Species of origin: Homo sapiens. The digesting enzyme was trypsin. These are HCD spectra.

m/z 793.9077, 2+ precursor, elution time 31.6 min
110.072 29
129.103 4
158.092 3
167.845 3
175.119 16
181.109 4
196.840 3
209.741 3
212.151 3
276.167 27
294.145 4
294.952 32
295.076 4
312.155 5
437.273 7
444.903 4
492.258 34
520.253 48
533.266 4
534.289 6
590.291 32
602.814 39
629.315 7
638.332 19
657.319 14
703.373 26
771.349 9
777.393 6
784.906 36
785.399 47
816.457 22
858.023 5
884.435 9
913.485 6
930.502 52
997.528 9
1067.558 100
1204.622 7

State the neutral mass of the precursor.
1585.801 Da [(m/z − 1.00728) × 2].

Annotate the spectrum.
[(175.119, "y_1+"), (276.167, "y_2+"), (533.266, "y_4+"), (590.291, "y_5+"), (703.373, "y_6+"), (816.457, "y_7+"), (930.502, "y_8+"), (1067.558, "y_9+"), (534.289, "y_9++"), (1204.622, "y_10+"), (602.814, "y_10++"), (638.332, "y_11++"), (312.155, "b_3+"), (520.253, "b_5+"), (657.319, "b_6+"), (771.349, "b_7+"), (884.435, "b_8+"), (997.528, "b_9+"), (158.092, "y_1-NH3+"), (913.485, "y_8-NH3+"), (294.145, "b_3-H2O+"), (492.258, "a_5+"), (629.315, "a_6+"), (784.906, "precursor-H2O++"), (785.399, "precursor-NH3++"), (110.072, "imm(H)")]

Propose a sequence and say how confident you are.
(-17.03)-QTVAHHNLLGQETR
Posterior probability: 0.99

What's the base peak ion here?
Ion y_9+ is the peak at m/z 1067.558: the last 9 residues (HNLLGQETR), charge 1+.

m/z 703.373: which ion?
The peak at m/z 703.373 comes from y_6+, that is, the last 6 residues (LGQETR), charge 1+.

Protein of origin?
Cytoplasmic dynein 2 intermediate chain 1 (DYNC2I1, Q8WVS4), residues 136 to 149.